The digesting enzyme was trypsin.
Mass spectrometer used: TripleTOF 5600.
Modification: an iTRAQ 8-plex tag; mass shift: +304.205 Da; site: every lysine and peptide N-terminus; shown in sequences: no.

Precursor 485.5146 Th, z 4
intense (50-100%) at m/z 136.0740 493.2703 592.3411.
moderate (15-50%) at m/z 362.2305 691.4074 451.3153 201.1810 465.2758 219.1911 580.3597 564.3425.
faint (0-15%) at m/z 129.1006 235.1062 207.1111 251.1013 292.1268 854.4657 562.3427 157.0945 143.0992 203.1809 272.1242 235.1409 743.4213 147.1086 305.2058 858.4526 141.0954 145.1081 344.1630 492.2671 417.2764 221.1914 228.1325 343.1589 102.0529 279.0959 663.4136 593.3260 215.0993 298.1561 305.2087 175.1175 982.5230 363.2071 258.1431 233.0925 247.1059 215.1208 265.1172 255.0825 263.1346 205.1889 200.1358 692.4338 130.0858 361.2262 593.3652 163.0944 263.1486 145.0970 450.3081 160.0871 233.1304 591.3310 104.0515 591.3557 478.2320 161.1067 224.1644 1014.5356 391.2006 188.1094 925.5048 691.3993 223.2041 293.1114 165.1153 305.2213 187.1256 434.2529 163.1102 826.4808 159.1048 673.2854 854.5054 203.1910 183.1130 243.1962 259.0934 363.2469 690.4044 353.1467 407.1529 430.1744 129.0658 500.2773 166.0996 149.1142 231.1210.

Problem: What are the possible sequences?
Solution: GMVVYAGVDYEK
Conf.: high, 99%
Other possibilities: none in contention

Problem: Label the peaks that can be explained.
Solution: 451.3153 is y1, 580.3597 is y2, 743.4213 is y3, 858.4526 is y4, 1014.5356 is y6, 362.2305 is b1, 493.2703 is b2, 592.3411 is b3, 691.4074 is b4, 854.4657 is b5, 925.5048 is b6, 982.5230 is b7, 562.3427 is y2-H2O, 363.2071 is y3-H2O²⁺, 465.2758 is a2, 564.3425 is a3, 663.4136 is a4, 826.4808 is a5, 129.0658 is int. AG, 129.1006 is int. GV-CO, 157.0945 is int. GV, 207.1111 is int. YA-CO, 215.0993 is int. VD, 228.1325 is int. AGV, 235.1062 is int. YA, 251.1013 is int. DY-CO, 265.1172 is int. YE-CO, 272.1242 is int. GVD, 279.0959 is int. DY, 292.1268 is int. YAG, 293.1114 is int. YE, 343.1589 is int. AGVD, 102.0529 is imm(E), 104.0515 is imm(M), 136.0740 is imm(Y), 305.2087 is tag ion

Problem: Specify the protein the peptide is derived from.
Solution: GTPase (TEU_01165, A0A097QRG4), residues 201 to 212.

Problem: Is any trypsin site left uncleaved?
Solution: None present.